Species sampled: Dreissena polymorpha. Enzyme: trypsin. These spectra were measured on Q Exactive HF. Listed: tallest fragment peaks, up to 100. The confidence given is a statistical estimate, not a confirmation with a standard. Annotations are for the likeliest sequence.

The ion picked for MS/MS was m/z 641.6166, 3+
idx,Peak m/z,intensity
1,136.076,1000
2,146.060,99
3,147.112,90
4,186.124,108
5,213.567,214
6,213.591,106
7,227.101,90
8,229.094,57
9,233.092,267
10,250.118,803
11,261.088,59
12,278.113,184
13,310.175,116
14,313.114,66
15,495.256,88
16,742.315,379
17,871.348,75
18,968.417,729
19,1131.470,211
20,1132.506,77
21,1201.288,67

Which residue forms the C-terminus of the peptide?
K, lysine.

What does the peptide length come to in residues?
Length: 16 residues.

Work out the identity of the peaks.
147.112 y1+ +K | 310.175 y2+ +Y | 495.256 y4+ +GQ | 742.315 y6+ +SC[Carbamidomethyl] | 871.348 y7+ +E | 968.417 y8+ +P | 1131.470 y9+ +Y | 278.113 b2+ +NY | 261.088 b2-NH3+ | 250.118 a2+ | 186.124 int(GK) | 227.101 int(PE) | 229.094 int(NN) | 136.076 imm. Y

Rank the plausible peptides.
NYNNTGKYPESC[Carbamidomethyl]GQYK [confident]

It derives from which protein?
Phosphoglucomutase (DPMN_117174, A0A9D4KQ52), residues 558 to 573.

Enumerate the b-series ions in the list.
b2.

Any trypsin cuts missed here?
Missed cleavage count: 1; located after K7.